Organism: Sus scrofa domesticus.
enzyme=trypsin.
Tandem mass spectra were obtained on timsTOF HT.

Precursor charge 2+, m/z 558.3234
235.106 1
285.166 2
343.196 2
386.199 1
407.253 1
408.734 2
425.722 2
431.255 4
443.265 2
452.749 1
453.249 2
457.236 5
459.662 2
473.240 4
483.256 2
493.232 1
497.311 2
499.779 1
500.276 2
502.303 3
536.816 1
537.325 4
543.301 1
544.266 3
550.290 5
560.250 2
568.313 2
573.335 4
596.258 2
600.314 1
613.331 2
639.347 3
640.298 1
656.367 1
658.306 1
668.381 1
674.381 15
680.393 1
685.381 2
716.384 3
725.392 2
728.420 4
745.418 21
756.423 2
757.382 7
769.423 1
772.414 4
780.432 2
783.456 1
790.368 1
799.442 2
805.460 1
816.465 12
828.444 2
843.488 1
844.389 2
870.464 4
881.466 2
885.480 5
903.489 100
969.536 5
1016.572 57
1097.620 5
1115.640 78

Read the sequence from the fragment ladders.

The neutral mass is 1114.632 Da for the 2+ precursor at m/z 558.3234.

Take water plus a proton (19.018) as the start and read the y series from the C-terminus:
y 431.255: +412.237 = unidentified residues
y 674.381: +243.126 = tentatively D + K, or R + S, order unknown
y 745.418: +71.037 = A
y 816.465: +71.047 = A
y 903.489: +87.024 = S
y 1016.572: +113.083 = L/I
Spacing between the final y ion and MH+: 99.07 = V

b ladder, starting at 1.007 for a proton, read from the N-terminus:
b 685.381: +684.374 = unidentified residues
b 756.423: +71.042 = A
b 870.464: +114.041 = N
b 969.536: +99.072 = V
Subtracting water and the last b ion from MH+: 128.09 = K

Combined: VLSAA(243.126 Da)ANVK. These steps give only the mass of each gap. Leu and Ile weigh the same, so both are written L.

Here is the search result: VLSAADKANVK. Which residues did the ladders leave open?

DK accounts for the 243.126 gap (calc. 243.122).
Total: 1114.635 Da calculated, 1114.632 Da from the precursor.

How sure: 99%
Ion assignments: b7++ = 343.196; internal AADK = 386.199; y8++ = 408.734; y4 = 431.255; y10-H2O++ = 499.779; y10-NH3++ = 500.276; y6-H2O = 656.367; y6 = 674.381; b7 = 685.381; y7 = 745.418; b8 = 756.423; y8 = 816.465; b9 = 870.464; y9-H2O = 885.480; y9 = 903.489; b10 = 969.536; y10 = 1016.572; precursor = 1115.640